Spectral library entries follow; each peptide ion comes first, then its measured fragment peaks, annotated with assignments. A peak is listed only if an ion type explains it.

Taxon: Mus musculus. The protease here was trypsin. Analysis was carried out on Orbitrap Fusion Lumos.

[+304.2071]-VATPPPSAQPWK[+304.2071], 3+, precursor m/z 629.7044
576.3668;100 "b3" | 734.4506;65 "y3" | 451.3192;63 "y1" |
558.3561;60 "b3-H2O" | 475.3192;36 "b2" | 637.3981;35 "y2" |
404.2822;25 "b1" | 305.2140;18 "intact tag" | 481.2398;13 "PPSAQ internal" |
655.4087;12 "b4-H2O" | 376.2874;12 "a1" | 548.3722;10 "a3" |
578.2924;9 "PPPSAQ internal" | 673.4191;7 "b4" | 159.0913;7 "imm. W" |
256.1440;7 "PW-CO internal" | 620.3718;6 "y2-NH3" | 379.1970;5 "PPPS internal" |
264.1346;5 "PPS-H2O internal" | 282.1444;5 "PPS internal" | 845.4825;5 "y4-NH3" |
195.1124;5 "PP internal" | 450.2340;4 "PPPSA internal" | 844.4993;4 "y4-H2O" |
384.1871;4 "PSAQ internal" | 284.1390;4 "PW internal" | 353.1813;3 "PPSA internal" |
185.0917;3 "PS internal" | 1100.6010;2 "y7-NH3"
How sure: 0.99

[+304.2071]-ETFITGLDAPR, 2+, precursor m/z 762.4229
343.2081;100 "y3" | 175.1184;28 "y1" | 682.3719;27 "b3" |
255.1445;26 "y2-NH3" | 272.1711;21 "y2" | 305.2136;18 "intact tag" |
1090.5868;17 "y10" | 434.2563;14 "b1" | 795.4560;13 "b4" |
654.3765;10 "a3" | 535.3038;9 "b2" | 326.1819;9 "y3-NH3" |
628.3386;8 "y6" | 406.2610;6 "a1" | 120.0804;5 "imm. F" |
387.1867;5 "TGLD internal" | 158.0919;4 "y1-NH3" | 458.2350;4 "y4" |
729.3873;3 "y7" | 249.1227;3 "TF internal" | 441.2082;3 "y4-NH3" |
112.0866;3 "imm. R-NH3" | 325.1976;3 "y3-H2O" | 664.3602;3 "b3-H2O" |
989.5377;2 "y9" | 896.5034;2 "b5" | 953.5229;2 "b6"
How sure: 0.99